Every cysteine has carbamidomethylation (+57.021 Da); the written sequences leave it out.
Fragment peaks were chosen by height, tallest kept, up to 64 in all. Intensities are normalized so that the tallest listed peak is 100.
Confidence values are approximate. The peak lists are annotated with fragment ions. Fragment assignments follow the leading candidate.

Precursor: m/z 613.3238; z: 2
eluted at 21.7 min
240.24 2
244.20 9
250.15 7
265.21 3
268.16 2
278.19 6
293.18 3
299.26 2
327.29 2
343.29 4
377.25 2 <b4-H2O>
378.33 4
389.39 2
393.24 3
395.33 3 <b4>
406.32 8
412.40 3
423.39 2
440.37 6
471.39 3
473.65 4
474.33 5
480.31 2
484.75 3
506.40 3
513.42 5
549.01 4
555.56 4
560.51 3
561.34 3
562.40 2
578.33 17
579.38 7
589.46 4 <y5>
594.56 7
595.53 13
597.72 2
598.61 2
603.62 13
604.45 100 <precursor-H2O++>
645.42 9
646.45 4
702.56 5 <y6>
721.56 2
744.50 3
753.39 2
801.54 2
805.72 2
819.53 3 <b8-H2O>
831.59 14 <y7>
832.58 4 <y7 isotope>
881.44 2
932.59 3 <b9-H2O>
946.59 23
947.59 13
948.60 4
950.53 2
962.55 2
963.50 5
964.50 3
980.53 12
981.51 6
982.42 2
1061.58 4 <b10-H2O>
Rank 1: EAGHELTVIEK
Confidence: 0.99
Matched intensity: 34%
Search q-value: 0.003
Protein match: General stress protein 18 (yfkM, P80876)
Protein positions: 27-37
Taxon: Bacillus subtilis

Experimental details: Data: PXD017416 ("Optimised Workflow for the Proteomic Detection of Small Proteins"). The specimen is from Bacillus subtilis subsp. subtilis str. 168. Conditions of this sample: strain: 168 trp+; material: cells (intracellular proteins); extract: Lys-C digest; method: LTQ Orbitrap Elite, CID. MS2 fragmentation method: CID. Fragments were measured at unit resolution, so match them within 0.5 m/z.